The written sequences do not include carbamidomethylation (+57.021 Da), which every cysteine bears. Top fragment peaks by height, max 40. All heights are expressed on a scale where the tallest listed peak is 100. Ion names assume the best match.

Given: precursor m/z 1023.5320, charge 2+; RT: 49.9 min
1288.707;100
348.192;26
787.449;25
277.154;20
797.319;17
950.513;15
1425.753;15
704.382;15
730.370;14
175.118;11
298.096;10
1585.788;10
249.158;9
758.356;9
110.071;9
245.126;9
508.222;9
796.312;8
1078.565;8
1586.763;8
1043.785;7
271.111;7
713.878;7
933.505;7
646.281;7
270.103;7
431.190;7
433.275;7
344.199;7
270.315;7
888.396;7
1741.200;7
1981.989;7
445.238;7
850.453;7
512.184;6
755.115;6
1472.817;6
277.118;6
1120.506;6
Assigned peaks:
1288.707	y11
348.192	b3
787.449	y7
277.154	b2
950.513	y8
1425.753	y12
704.382	y12-H2O++
730.370	a6
175.118	y1
298.096	int CH
1585.788	y13
249.158	a2
758.356	b6
110.071	imm. H
1078.565	y9
Likeliest peptide: YLAICHPLQYPAIMTVR, probability 99%
Mods: only the fixed ones | Precursor mass error: -4.7 ppm | Cleavages seen: 9 of 16 | Order not shown by the fragments: Y1-L2, P7-L8, P11-V16

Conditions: The sample: run type: standard. Precursors were fragmented using HCD. These are synthetic peptides, not a digest.